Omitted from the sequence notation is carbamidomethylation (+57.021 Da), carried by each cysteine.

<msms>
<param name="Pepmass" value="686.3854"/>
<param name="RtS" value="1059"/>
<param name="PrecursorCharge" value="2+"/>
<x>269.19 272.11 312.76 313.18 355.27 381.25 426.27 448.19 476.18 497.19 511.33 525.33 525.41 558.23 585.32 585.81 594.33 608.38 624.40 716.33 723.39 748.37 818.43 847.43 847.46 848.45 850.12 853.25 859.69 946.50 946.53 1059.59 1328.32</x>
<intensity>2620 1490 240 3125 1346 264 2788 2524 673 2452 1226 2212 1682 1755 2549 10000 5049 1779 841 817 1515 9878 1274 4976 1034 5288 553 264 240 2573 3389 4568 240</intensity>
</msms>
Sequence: ALQLVVSECKPK
Confidence in the match: good
Elemental formula: C60H106N16O18S | Theoretical neutral mass: 1370.7592 Da | Precursor error: -2.1 ppm | Explained intensity: 61% | Bonds covered: 5 of 11 | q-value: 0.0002 | Neutral mass: 1370.756 Da | Order taken from the database: A1-L2, S7-K12
Annotated peaks: b3 = 313.18, b4 = 426.27, int VSEC = 476.18, b5 = 525.33, y10-H2O++ = 585.32, y10-NH3++ = 585.81, y10++ = 594.33, b6 = 624.40, y6 = 748.37, y7 = 847.43, y8 = 946.50, y9 = 1059.59

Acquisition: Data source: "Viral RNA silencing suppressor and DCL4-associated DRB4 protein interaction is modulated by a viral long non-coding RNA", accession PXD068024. The sample analysed here came from Nicotiana benthamiana. The study searches for host protein partners of the beet necrotic yellow vein virus silencing suppressor p14 in Nicotiana benthamiana leaves. Partners were captured by anti-Flag immunoprecipitation of transiently expressed Flag-p14 (against untagged p14) and by TurboID proximity labelling of TurboID-EYFP-p14 (against TurboID-EYFP), three biological replicates per construct, followed by LC-MS/MS. Conditions of this sample: material: leaf; treatment: TurboID-EYFP-p14 (bait); extract: streptavidin enrichment of biotinylated proteins; dose: 200 µM biotin; time: 40 h post-infiltration plus 6 h biotin; method: timsTOF Pro 2, DDA. Digestion: trypsin.